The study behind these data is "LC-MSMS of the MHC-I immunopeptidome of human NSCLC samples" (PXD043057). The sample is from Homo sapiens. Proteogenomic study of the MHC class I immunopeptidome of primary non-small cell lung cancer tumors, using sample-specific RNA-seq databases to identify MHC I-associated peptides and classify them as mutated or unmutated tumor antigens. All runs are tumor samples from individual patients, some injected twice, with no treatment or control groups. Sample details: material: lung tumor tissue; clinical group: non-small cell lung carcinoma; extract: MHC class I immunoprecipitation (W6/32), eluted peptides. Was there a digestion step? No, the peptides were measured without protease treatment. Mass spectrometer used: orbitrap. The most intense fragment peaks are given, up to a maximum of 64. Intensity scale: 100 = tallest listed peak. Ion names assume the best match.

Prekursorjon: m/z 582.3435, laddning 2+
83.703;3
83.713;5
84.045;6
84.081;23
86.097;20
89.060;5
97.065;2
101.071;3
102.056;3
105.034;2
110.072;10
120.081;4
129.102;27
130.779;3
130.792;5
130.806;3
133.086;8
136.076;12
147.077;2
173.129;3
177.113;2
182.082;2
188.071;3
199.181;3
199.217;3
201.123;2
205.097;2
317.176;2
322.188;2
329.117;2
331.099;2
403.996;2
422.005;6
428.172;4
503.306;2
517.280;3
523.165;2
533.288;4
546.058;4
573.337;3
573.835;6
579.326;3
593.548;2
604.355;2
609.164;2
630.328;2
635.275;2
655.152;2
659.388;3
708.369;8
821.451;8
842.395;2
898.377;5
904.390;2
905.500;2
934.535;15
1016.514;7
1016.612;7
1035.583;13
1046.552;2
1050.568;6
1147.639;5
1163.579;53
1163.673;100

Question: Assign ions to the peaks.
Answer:
m/z 1163.673: p
m/z 84.081: Imm-K-NH3
m/z 86.097: Imm-L/I
m/z 934.535: y_7
m/z 1035.583: y_8
m/z 821.451: y_6
m/z 708.369: y_5
m/z 84.045: Imm-E-H2O
m/z 573.835: p-NH3++
m/z 120.081: Imm-F
m/z 573.337: p-H2O++
m/z 102.056: Imm-E
m/z 579.326: y_4
m/z 322.188: y_2

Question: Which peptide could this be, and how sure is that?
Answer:
- KTLIEKERF (99%)

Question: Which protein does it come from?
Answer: Tyrosine-protein kinase JAK1 (JAK1, P23458), residues 797 to 805.